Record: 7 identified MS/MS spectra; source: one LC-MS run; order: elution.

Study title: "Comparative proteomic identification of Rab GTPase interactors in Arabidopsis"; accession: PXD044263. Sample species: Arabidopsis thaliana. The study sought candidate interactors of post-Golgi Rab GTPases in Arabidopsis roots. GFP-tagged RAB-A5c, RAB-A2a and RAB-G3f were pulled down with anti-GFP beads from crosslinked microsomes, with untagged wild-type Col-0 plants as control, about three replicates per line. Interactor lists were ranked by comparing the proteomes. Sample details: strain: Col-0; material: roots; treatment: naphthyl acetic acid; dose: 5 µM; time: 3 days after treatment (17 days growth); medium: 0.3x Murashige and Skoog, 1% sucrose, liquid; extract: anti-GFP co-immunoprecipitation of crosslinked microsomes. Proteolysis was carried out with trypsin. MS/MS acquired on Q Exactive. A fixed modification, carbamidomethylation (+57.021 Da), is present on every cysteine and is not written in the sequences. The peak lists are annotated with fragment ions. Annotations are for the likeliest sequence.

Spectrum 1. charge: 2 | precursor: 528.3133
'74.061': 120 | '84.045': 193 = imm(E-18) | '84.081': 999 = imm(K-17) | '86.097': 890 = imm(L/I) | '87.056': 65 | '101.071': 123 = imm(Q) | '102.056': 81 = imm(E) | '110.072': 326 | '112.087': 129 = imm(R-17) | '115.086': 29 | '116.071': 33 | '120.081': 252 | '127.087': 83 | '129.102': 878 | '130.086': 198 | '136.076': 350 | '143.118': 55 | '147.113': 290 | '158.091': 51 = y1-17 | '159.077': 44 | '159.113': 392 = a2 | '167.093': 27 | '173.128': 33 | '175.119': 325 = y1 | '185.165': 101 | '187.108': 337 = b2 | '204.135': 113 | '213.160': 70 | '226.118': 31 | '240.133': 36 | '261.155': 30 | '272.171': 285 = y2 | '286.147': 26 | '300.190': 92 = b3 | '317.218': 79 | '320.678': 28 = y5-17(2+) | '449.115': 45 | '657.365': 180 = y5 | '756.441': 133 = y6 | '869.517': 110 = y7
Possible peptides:
#1 SVLVQKEPR | 99%
Molecular formula: C46H82N14O14
Precursor error: -1.4 ppm
Explained intensity: 57%

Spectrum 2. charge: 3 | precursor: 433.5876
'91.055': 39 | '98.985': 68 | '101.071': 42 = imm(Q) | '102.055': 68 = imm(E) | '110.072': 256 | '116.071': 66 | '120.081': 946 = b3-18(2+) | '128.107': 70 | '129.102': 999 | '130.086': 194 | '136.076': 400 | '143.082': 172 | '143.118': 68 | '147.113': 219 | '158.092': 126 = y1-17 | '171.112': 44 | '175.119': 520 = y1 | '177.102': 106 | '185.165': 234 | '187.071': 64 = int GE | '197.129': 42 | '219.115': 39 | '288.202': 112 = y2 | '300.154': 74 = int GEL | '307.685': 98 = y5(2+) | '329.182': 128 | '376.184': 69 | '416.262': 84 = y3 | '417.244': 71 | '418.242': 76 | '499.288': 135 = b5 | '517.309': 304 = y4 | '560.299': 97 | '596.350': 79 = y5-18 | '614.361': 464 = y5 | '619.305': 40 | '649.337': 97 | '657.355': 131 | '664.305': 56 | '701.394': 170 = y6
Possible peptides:
#1 AKGELVSPTQLR | 98%
Molecular formula: C56H99N17O18
Precursor error: +4.3 ppm
Explained intensity: 46%

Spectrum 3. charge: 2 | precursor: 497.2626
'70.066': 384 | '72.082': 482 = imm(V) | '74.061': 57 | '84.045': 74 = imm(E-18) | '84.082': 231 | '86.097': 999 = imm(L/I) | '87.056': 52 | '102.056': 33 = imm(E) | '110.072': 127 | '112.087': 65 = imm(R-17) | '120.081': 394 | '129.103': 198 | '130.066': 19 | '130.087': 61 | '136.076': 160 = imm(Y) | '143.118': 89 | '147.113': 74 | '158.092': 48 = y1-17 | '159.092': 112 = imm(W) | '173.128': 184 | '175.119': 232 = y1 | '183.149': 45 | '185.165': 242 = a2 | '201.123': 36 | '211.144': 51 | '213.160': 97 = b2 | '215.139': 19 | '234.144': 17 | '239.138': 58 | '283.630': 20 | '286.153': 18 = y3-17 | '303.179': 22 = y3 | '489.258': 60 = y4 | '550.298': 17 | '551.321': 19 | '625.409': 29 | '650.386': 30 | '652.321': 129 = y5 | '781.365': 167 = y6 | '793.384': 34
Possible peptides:
#1 VLEYWAGR | 99%
Molecular formula: C47H68N12O12
Precursor error: +2.7 ppm
Explained intensity: 57%

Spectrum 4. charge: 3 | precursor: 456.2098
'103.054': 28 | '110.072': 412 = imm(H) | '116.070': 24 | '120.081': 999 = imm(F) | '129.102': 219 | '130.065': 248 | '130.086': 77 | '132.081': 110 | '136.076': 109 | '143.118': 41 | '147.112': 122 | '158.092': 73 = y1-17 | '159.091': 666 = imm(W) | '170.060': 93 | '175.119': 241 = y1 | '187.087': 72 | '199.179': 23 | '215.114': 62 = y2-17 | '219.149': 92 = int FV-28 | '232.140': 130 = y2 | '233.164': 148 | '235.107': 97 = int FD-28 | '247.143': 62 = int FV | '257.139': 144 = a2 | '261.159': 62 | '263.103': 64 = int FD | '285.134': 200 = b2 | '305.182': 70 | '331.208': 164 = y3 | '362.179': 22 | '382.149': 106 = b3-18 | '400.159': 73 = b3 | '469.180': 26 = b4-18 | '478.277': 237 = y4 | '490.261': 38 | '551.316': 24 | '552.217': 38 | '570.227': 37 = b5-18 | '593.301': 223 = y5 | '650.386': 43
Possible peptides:
#1 HFDSTWDFVGR | 99%
Molecular formula: C63H83N17O18
Precursor error: -1.9 ppm
Explained intensity: 72%

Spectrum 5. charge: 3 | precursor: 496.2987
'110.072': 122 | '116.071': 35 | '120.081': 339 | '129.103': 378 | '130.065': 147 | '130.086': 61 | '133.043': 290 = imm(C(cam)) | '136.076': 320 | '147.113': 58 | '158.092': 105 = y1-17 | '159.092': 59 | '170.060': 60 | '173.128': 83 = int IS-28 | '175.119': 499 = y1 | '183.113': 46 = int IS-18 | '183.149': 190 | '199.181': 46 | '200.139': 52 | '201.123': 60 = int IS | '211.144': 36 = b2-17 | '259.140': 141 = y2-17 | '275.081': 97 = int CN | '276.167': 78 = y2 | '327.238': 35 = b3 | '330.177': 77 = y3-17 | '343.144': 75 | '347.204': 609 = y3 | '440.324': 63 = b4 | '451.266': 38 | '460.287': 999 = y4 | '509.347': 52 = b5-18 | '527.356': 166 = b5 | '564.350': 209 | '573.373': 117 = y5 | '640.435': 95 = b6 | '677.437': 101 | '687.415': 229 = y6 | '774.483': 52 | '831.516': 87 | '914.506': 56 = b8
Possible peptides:
#1 KVVISLCNIIATR | 99%
Molecular formula: C65H119N19O18S
Precursor error: +2.8 ppm
Explained intensity: 62%
Organism: Arabidopsis thaliana

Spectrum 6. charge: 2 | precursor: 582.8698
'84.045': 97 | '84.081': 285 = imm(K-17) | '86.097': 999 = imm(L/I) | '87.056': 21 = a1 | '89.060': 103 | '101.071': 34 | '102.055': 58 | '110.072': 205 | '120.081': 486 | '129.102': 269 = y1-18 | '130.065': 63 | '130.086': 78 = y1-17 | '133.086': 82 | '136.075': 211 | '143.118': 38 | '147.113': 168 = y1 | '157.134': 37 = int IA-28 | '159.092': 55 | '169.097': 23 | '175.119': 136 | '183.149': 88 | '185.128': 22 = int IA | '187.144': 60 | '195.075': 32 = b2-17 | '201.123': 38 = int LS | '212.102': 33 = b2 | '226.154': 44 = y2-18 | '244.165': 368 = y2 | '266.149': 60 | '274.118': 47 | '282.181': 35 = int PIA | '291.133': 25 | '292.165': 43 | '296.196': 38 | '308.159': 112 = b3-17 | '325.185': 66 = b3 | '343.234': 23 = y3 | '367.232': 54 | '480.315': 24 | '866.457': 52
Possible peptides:
#1 NPIALLSIVPK | 99%
Molecular formula: C55H97N13O14
Precursor error: -2.4 ppm
Explained intensity: 56%

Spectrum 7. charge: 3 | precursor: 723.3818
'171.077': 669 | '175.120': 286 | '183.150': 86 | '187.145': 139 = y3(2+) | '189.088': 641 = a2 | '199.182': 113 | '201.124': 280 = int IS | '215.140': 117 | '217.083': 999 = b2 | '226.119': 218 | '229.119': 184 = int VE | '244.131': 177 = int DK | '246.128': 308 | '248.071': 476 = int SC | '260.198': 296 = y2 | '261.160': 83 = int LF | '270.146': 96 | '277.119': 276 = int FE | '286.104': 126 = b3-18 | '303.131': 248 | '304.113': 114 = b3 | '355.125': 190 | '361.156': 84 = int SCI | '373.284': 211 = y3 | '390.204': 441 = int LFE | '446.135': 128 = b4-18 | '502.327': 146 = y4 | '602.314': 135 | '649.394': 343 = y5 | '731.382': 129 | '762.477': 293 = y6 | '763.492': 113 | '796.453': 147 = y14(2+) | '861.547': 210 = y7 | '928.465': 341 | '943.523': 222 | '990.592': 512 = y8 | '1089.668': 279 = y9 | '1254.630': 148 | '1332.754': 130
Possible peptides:
#1 TDSCISTADKVEVLFELIK | 90%
Molecular formula: C95H158N22O33S
Precursor error: +7.1 ppm
Explained intensity: 65%